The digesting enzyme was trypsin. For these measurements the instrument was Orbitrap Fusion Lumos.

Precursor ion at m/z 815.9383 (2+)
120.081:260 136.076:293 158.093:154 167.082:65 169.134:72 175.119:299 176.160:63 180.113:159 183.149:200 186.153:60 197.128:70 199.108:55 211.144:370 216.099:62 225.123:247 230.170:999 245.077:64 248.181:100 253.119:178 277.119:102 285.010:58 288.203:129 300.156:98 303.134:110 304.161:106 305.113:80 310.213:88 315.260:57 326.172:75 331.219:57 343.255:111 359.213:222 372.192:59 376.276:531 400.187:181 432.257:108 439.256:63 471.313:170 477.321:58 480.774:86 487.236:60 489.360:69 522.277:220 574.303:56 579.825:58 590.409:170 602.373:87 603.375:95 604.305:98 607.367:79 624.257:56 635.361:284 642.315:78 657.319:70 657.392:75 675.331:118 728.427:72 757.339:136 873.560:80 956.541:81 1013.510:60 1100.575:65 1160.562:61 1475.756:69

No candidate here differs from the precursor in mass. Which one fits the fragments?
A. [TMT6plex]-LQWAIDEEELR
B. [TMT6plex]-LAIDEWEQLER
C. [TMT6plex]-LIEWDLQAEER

A
Tally of matched b and y ions: 9 for A, 3 for B and 3 for C.

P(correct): 0.99
Interpreted peaks:
ion	m/z
y1-NH3	158.093
y1	175.119
cleaved tag	230.170
y2	288.203
a1	315.260
b1	343.255
b2	471.313
y5-H2O	657.319
b3	657.392
y5	675.331
b4	728.427
b6	956.541
y9	1160.562